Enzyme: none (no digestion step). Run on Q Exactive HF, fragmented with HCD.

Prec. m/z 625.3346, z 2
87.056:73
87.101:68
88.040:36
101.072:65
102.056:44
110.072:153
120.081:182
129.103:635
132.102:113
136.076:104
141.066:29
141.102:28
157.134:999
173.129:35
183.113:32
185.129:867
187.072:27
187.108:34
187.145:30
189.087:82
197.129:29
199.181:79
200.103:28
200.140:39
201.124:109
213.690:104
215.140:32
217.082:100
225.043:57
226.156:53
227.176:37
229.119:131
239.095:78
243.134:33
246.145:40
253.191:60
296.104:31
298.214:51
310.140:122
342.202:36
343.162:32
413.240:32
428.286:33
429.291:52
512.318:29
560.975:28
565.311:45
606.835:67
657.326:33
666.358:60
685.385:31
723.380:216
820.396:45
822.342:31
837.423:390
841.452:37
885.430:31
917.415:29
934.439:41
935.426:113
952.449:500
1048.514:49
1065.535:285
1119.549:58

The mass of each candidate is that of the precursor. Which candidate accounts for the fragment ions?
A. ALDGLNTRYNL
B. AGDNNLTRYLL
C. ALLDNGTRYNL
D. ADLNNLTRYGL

Choice C, ALLDNGTRYNL.

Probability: 99%
Interpreted peaks: {"immonium N": 87.06, "immonium D": 88.04, "y1": 132.10, "immonium Y": 136.08, "a2": 157.13, "b2": 185.13, "int LL-CO": 199.18, "int LL": 227.18, "y2-NH3": 229.12, "y2": 246.15, "b3": 298.21, "int LLD": 342.20, "int LDN": 343.16, "b4": 413.24, "y4": 565.31, "y5": 666.36, "y6": 723.38, "y7-NH3": 820.40, "y7": 837.42, "b8": 841.45, "y8-H2O": 934.44, "y8-NH3": 935.43, "y8": 952.45, "y9-NH3": 1048.51, "y9": 1065.54}